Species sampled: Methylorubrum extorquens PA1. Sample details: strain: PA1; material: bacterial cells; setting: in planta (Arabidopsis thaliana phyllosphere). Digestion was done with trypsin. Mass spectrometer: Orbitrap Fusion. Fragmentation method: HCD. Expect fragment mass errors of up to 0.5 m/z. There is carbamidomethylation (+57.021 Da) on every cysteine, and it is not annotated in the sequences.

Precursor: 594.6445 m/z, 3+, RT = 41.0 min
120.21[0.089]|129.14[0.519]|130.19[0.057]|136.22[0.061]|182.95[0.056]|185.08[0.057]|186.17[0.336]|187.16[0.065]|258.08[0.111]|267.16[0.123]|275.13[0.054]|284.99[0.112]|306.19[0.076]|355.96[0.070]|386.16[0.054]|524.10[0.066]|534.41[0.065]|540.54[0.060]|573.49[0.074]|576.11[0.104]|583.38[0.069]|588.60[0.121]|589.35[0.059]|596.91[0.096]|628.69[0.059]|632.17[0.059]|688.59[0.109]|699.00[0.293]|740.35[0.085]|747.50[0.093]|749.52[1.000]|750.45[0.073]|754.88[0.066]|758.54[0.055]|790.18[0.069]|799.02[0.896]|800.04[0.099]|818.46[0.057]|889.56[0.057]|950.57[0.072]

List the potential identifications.
GKVTGFLEFDRQEQK (high)

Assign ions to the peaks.
imm F 120.21; y1-H2O 129.14; b2 186.17; y2 275.13; y8²⁺ 540.54; b6-NH3 573.49; y14³⁺ 576.11; y9²⁺ 596.91; y5 688.59; y11²⁺ 699.00; y12-H2O²⁺ 740.35; y12²⁺ 749.52; y13²⁺ 799.02; b14²⁺ 818.46; y7 950.57